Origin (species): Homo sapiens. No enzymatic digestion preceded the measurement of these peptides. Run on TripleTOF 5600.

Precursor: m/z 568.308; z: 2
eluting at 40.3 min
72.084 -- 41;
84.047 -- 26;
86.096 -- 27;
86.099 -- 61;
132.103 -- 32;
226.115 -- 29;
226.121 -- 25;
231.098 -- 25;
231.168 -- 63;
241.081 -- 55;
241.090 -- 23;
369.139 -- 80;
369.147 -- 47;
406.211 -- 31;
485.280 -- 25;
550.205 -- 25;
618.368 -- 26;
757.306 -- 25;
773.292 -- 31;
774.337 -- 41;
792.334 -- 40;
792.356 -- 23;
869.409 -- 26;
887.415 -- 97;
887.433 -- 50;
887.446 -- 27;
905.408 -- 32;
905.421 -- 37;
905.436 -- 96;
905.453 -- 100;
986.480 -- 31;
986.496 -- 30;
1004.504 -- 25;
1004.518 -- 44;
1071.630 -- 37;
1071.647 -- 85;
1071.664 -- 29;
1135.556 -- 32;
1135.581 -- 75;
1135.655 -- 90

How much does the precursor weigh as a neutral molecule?
Multiplying (m/z − 1.00728) by 2 gives a neutral mass of 1134.601 Da.

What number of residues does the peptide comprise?
It contains 9 residues.

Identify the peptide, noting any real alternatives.
EEQYNKIVI
Match confidence: firm, 99%

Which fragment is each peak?
905.44 -> b7, 369.14 -> b3-H2O, 231.17 -> y2, 241.08 -> b2-H2O, 887.43 -> b7-H2O, 774.34 -> b6-H2O, 132.10 -> y1, 406.21 -> internal YNK, 986.50 -> b8-H2O, 86.10 -> immonium L/I, 1004.50 -> b8, 231.10 -> a2, 550.21 -> b4, 792.36 -> b6

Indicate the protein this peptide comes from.
Exosome RNA helicase MTR4 (MTREX, P42285), residues 609 to 617.

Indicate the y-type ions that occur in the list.
y1 and y2.

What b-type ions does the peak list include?
b4, b6, b7 and b8.